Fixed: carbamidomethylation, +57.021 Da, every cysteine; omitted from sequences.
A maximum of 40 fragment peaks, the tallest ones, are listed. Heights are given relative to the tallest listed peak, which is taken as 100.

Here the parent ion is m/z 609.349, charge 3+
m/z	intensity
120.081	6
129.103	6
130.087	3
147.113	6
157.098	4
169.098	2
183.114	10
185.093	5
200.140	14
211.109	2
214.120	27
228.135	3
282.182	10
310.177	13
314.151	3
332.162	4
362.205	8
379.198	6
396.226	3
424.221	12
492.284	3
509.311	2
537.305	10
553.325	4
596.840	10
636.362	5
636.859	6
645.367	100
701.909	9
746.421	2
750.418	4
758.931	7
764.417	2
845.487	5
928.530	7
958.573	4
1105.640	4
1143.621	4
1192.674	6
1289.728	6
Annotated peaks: 147.113 = y1, 362.205 = y3, 746.421 = y6, 845.487 = y7, 958.573 = y8, 1105.640 = y9, 553.325 = y9^2+, 1192.674 = y10, 596.840 = y10^2+, 1289.728 = y11, 645.367 = y11^2+, 701.909 = y12^2+, 758.931 = y13^2+, 211.109 = b2, 310.177 = b3, 424.221 = b4, 537.305 = b5, 129.103 = y1-H2O, 130.087 = y1-NH3, 636.362 = y11-H2O^2+, 636.859 = y11-NH3^2+, 750.418 = y13-NH3^2+, 183.114 = a2, 282.182 = a3, 396.226 = a4, 509.311 = a5, 157.098 = int PS-CO, 185.093 = int PS, 200.140 = int NI-CO, 214.120 = int VN, 228.135 = int NI, 314.151 = int PSF-H2O, 332.162 = int PSF, 120.081 = immonium F
Peptide call: (pyro)-QVVNIPSFIVRLDSQK
Estimated probability: 99%
PTMs: cyclisation to pyroglutamate on the N-terminus
Elemental formula: C83H136N22O24
Calculated monoisotopic mass: 1825.0098 Da
Intensity explained: 93%
Backbone bonds with an ion: 11 of 15
Order not fixed by the main ion series: Q1-V2, R11-D13, S14-Q15

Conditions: Sample: Homo sapiens. Proteolytic enzyme: trypsin. Fragmented by HCD.